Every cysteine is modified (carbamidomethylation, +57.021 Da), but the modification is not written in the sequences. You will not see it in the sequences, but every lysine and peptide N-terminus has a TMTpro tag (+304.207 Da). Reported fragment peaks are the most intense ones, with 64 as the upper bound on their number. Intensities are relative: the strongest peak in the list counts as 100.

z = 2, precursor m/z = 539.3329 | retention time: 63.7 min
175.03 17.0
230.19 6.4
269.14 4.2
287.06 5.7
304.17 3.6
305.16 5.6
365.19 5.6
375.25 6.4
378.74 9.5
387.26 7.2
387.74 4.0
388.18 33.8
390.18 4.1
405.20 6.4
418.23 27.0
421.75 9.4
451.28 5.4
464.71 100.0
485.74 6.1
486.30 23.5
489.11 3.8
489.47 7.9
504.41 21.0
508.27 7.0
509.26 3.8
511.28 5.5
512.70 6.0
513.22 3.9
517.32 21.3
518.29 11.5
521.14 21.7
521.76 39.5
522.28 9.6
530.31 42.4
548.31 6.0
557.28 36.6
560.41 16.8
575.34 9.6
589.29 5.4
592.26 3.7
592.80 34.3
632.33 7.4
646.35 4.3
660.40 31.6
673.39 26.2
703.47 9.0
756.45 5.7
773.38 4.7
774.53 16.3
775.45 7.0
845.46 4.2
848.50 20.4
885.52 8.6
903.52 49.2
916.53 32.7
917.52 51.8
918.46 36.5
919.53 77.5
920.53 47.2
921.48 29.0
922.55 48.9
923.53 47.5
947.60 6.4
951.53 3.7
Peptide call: LAALTER
Match probability: 0.99
Close rivals: none found
Modified residues: only the fixed ones | Chemical formula: C41[13C]7H85N11[15N]2O14 | Monoisotopic mass: 1076.6514 Da | Precursor error: -0.2 ppm | Intensity explained: 27% | Residues whose order the peaks leave open: none
Assigned peaks:
903.52  b6+
530.31  precursor-H2O++
388.18  y3-NH3+
660.40  y6+
418.23  b1+
673.39  b4+
175.03  y1+
560.41  b3+
774.53  b5+
518.29  y4+
885.52  b6-H2O+
775.45  b5+ isotope
405.20  y3+
287.06  y2-NH3+
756.45  b5-H2O+
589.29  y5+
390.18  a1+
304.17  y2+

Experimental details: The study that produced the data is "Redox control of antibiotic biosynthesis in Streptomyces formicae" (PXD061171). This sample is of Streptomyces formicae origin. Conditions of this sample: material: whole-cell biomass; medium: SFM agar; time: 5 days growth. Digestion of the proteins employed trypsin. Measured on Orbitrap Eclipse (CID). Fragments were measured at unit resolution, so match them within 0.5 m/z.